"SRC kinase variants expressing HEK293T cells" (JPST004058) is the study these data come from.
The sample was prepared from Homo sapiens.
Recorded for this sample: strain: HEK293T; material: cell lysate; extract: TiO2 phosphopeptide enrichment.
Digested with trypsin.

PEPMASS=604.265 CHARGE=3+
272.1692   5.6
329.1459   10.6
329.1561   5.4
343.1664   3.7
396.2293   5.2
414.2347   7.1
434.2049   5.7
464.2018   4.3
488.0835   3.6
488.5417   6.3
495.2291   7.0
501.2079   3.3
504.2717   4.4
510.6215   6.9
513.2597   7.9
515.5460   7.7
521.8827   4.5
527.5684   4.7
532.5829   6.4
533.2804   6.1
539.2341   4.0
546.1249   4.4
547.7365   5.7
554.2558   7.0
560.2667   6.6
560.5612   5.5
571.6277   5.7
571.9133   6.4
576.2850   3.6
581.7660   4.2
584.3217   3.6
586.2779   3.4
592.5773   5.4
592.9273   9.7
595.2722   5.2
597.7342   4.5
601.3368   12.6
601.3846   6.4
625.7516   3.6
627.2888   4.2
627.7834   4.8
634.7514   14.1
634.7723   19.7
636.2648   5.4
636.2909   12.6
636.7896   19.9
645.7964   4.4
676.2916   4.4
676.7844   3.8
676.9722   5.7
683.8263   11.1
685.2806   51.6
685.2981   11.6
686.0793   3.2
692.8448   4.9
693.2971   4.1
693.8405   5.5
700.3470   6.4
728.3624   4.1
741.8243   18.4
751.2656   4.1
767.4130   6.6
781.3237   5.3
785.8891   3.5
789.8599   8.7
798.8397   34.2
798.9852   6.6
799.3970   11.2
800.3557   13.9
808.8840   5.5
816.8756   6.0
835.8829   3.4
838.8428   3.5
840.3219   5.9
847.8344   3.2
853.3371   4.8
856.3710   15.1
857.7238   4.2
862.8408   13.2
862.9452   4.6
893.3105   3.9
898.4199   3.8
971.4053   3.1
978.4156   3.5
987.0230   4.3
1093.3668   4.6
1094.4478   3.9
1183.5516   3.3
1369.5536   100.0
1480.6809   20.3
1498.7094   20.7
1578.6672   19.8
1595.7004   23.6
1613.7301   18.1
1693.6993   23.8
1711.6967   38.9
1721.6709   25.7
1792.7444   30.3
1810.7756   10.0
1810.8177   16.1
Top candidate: VDNLTY(+79.97)RTS(+79.97)PDTLR
Estimated confidence: 70%
Competing matches: VDNLTYRT(+79.97)S(+79.97)PDTLR (prob. 20%); VDNLTY(+79.97)RT(+79.97)SPDTLR (prob. 10%)
Species: Homo sapiens
Measured neutral mass: 1809.773 Da
Matched peaks, assuming the first:
* 1369.5536 = y10
* 685.2806 = y10++
* 1711.6967 = y13
* 798.8397 = y12++
* 1693.6993 = y13-H2O
* 1498.7094 = y12-H3PO4
* 1578.6672 = y12-H2O
* 741.8243 = y11++
* 1613.7301 = y13-H3PO4
* 856.3710 = y13++
* 634.7514 = y9++
* 601.3368 = y5
* 636.2909 = y10-H3PO4++
* 329.1459 = b3
* 1810.7756 = precursor
* 692.8448 = y11-H3PO4++
* 504.2717 = y4
* 625.7516 = y9-H2O++
* 847.8344 = y13-NH3++